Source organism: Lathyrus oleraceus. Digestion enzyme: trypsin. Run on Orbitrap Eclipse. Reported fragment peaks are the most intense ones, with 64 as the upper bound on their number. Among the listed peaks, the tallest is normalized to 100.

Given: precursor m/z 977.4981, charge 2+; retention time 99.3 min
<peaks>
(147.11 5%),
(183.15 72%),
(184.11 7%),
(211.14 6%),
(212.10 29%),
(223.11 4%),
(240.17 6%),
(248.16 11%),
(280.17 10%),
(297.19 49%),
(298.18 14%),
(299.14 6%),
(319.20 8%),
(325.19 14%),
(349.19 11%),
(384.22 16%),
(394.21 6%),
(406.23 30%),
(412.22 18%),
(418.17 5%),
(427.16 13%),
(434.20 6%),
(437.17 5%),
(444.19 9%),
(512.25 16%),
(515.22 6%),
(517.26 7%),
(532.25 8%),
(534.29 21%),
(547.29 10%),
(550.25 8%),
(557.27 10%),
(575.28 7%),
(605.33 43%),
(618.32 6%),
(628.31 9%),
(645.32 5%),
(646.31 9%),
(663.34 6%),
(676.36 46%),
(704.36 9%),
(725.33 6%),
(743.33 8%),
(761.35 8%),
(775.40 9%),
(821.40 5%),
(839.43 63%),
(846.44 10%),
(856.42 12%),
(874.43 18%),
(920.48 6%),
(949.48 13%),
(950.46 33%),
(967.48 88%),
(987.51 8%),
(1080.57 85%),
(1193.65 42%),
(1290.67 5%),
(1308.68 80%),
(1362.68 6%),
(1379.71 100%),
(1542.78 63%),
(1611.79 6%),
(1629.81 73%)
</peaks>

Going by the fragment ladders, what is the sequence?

The precursor appears at m/z 977.4981 with charge 2+; its neutral mass is 1952.982 Da.

The y series goes from the C-terminus, and its starting value is water plus a proton (19.018):
y1 147.11: +128.09 = K
y2 248.16: +101.05 = T
y3 319.20: +71.04 = A
y4 406.23: +87.03 = S
y5 534.29: +128.06 = Q
y6 605.33: +71.04 = A
y7 676.36: +71.03 = A
y8 839.43: +163.07 = Y
y9 967.48: +128.05 = Q
y10 1080.57: +113.09 = L/I
y11 1193.65: +113.08 = L/I
y12 1308.68: +115.03 = D
y13 1379.71: +71.03 = A
y14 1542.78: +163.07 = Y
y15 1629.81: +87.03 = S
Going from the last y ion to the whole peptide (MH+): 324.18 = residues not identified by this step

Start at 1.007 (a proton) and follow the b series from the N-terminus:
b 212.10: +211.09 = a gap that may be N + P (this step gives no order)
b 325.19: +113.09 = L/I
b 412.22: +87.03 = S
b 575.28: +163.06 = Y
b 761.35: +186.07 = a gap that may be W, or A + D, or E + G (this step gives no order)
b 874.43: +113.08 = L/I
b 987.51: +113.08 = L/I

That gives (211.09 Da)LSYADLLQYAAQSATK; these steps do not settle the rest. L stands for leucine or isoleucine, which have the same mass.

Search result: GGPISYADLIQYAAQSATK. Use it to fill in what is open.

GGP weighs 211.096, for the gap of 211.09.
The whole peptide comes to 1952.984 Da, against 1952.982 measured.

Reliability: 99%
Annotation: y1 (147.11); int. PI-28 (183.15); a3 (184.11); int. PI (211.14); b3 (212.10); y2 (248.16); int. PIS-18 (280.17); a4 (297.19); int. PIS (298.18); y3 (319.20); b4 (325.19); a5 (384.22); b5-18 (394.21); y4 (406.23); b5 (412.22); int. QYAA (434.20); int. SYAD (437.17); y5-17 (517.26); y5 (534.29); a6 (547.29); b6-18 (557.27); b6 (575.28); y6 (605.33); b7-18 (628.31); y7 (676.36); b8-18 (743.33); b8 (761.35); y8 (839.43); a9 (846.44); b9-18 (856.42); b9 (874.43); y17^2 (920.48); y9-18 (949.48); y9-17 (950.46); y9 (967.48); b10 (987.51); y10 (1080.57); y11 (1193.65); y12-18 (1290.67); y12 (1308.68); y13-17 (1362.68); y13 (1379.71); y14 (1542.78); y15-18 (1611.79); y15 (1629.81)